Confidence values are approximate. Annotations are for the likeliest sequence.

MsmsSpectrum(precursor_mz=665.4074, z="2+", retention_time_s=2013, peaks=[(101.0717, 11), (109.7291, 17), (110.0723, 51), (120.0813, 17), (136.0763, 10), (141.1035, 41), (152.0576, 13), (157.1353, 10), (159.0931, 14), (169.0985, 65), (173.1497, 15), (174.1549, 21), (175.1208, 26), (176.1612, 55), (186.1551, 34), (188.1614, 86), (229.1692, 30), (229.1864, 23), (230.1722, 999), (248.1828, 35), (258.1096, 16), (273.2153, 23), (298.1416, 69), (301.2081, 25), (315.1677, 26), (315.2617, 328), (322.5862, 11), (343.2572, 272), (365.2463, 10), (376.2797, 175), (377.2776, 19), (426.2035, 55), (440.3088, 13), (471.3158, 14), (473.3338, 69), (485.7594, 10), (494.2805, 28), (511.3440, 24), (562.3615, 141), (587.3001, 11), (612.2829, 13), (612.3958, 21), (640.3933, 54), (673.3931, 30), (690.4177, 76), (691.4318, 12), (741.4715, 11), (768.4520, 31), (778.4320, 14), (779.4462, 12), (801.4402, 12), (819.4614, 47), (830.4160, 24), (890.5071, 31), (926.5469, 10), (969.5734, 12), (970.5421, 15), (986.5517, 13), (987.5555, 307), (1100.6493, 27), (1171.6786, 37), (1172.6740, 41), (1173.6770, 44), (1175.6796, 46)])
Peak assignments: {"y1": 376.2797, "y2": 562.3615, "y3": 690.4177, "y4": 819.4614, "y5": 890.5071, "y6": 987.5555, "y6²⁺": 494.2805, "b1": 343.2572, "b2": 440.3088, "b3": 511.3440, "b4": 640.3933, "b5": 768.4520, "y3-NH3": 673.3931, "a1": 315.2617, "a4": 612.3958, "int. PA-CO": 141.1035, "int. PA": 169.0985, "int. EQ": 258.1096, "int. PAE": 298.1416, "int. PAEQ": 426.2035, "int. PAEQW": 612.2829, "immonium Q": 101.0717, "immonium W": 159.0931, "tag ion": 230.1722}
Interpretation: [TMT6plex]-LPAEQWK[TMT6plex], probability 0.99
Modifications: a TMT 6/10/11-plex tag on the N-terminus and a TMT 6/10/11-plex tag on K7; Elemental formula: C57[13C]8H102N12[15N]2O15; Theoretical neutral mass: 1328.7858 Da; Precursor mass error: +10.8 ppm; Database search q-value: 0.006; Neutral mass: 1328.800 Da; Cleavage: one end was not made by the enzyme; Order not shown by the fragments: none

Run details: Proteolytic enzyme: trypsin. The experiment used HCD for fragmentation.